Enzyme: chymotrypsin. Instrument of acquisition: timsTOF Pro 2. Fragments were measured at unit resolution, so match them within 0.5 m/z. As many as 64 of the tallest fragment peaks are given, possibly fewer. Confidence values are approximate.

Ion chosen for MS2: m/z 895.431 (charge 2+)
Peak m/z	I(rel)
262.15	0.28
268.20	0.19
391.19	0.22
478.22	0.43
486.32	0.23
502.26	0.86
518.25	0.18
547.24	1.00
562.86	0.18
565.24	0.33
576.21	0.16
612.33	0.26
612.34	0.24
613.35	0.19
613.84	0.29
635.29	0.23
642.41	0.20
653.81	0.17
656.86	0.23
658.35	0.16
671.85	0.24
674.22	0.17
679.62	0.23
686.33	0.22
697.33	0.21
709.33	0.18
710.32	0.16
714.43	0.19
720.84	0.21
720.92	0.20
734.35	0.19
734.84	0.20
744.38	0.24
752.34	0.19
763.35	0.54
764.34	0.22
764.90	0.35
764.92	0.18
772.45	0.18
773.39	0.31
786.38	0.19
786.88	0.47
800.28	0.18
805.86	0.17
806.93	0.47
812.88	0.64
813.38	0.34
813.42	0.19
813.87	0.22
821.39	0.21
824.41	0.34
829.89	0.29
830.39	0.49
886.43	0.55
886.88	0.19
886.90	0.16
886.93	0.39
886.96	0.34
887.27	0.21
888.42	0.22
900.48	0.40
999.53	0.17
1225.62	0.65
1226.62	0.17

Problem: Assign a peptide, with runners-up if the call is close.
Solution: NFESSPEVEERPAVSL (99%)

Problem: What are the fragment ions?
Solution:
262.15 → b2+
391.19 → b3+
478.22 → b4+
486.32 → y5+
547.24 → b5-H2O+
565.24 → b5+
642.41 → y6+
656.86 → y12++
763.35 → a7+
764.90 → y14++
773.39 → b7-H2O+
886.43 → precursor-H2O++
900.48 → y8+
999.53 → y9+
1225.62 → y11+
1226.62 → y11+ 13C

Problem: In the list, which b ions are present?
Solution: b2, b3, b4 and b5.